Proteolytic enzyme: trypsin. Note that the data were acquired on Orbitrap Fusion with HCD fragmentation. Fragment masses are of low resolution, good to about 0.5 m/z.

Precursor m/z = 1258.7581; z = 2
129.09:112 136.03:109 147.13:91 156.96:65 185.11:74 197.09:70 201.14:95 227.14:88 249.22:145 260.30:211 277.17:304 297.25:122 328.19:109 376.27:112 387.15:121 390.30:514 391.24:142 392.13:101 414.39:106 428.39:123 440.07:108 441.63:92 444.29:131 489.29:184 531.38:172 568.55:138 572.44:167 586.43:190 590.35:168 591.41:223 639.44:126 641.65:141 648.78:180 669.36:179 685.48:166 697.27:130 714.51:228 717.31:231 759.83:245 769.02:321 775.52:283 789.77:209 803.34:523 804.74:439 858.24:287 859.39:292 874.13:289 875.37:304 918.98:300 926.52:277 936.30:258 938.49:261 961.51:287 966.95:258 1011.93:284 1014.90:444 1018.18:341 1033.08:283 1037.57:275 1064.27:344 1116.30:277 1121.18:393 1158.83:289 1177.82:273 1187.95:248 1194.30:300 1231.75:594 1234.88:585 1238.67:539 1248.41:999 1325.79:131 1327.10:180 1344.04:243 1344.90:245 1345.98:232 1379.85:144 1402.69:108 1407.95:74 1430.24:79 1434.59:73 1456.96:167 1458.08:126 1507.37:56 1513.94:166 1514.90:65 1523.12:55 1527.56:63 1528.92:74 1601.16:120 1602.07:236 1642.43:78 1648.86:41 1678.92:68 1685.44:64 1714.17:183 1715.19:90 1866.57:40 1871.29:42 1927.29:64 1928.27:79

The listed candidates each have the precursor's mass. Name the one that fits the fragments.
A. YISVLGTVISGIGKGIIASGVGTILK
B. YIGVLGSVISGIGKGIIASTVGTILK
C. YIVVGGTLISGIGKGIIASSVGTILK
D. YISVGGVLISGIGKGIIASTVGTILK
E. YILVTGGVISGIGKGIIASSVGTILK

E, YILVTGGVISGIGKGIIASSVGTILK.

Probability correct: 0.99
Annotation:
m/z 129.09: y_1-H2O
m/z 147.13: y_1
m/z 249.22: a_2
m/z 260.30: y_2
m/z 277.17: b_2
m/z 390.30: b_3
m/z 391.24: b_3+i
m/z 489.29: b_4
m/z 531.38: y_5
m/z 572.44: b_5-H2O
m/z 590.35: b_5
m/z 717.31: y_7
m/z 775.52: a_8
m/z 803.34: b_8
m/z 804.74: y_8
m/z 875.37: y_9
m/z 1014.90: y_22²⁺
m/z 1064.27: y_23²⁺
m/z 1121.18: y_24²⁺
m/z 1158.83: y_12
m/z 1325.79: y_14-H2O
m/z 1344.04: y_14
m/z 1344.90: y_14+i
m/z 1456.96: y_15
m/z 1458.08: y_15+i
m/z 1513.94: y_16
m/z 1514.90: y_16+i
m/z 1528.92: b_16
m/z 1601.16: y_17
m/z 1714.17: y_18
m/z 1715.19: y_18+i
m/z 1927.29: y_21
m/z 1928.27: y_21+i